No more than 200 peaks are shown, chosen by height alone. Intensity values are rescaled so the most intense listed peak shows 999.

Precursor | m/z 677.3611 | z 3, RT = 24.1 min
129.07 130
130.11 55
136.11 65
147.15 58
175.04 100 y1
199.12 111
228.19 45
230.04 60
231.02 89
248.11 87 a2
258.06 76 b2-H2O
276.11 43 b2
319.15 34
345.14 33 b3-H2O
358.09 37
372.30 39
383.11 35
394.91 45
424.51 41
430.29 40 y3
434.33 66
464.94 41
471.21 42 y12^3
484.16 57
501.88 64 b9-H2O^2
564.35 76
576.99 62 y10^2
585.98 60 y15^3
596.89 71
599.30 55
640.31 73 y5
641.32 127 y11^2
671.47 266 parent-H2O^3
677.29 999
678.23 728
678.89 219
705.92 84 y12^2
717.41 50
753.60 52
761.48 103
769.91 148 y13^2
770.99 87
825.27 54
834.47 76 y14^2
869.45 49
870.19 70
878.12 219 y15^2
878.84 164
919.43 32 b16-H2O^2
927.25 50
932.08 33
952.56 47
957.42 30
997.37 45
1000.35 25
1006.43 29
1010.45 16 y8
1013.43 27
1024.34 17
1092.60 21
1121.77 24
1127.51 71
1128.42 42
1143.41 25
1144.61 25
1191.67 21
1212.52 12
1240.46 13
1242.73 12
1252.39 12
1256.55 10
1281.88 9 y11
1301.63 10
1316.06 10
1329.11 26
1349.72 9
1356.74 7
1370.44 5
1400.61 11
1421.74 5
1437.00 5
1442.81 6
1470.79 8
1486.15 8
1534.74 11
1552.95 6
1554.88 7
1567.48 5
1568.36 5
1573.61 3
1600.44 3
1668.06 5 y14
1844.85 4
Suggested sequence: QFSEQEEAALKEPIVRR [confident]
Modified residues: none | Elemental formula: C88H144N26O29 | Calculated monoisotopic mass: 2029.0593 Da | Error: +1.1 ppm | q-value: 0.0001 | Order taken from the database: Q1-F2, L10-E12, P13-I14, V15-R16

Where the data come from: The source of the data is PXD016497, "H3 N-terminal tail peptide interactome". Source species: Xenopus laevis. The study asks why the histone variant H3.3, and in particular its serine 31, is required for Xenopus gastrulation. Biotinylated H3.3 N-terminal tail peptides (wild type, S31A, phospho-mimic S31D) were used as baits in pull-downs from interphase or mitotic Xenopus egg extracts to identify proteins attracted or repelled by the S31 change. Sample conditions: material: egg extract; extract: biotinylated H3.3 N-terminal tail peptide pull-down, streptavidin beads. Protease for the digest: trypsin. Peptides were fragmented with HCD and the spectra were recorded on Orbitrap Fusion. Fragment tolerance: 0.5 m/z.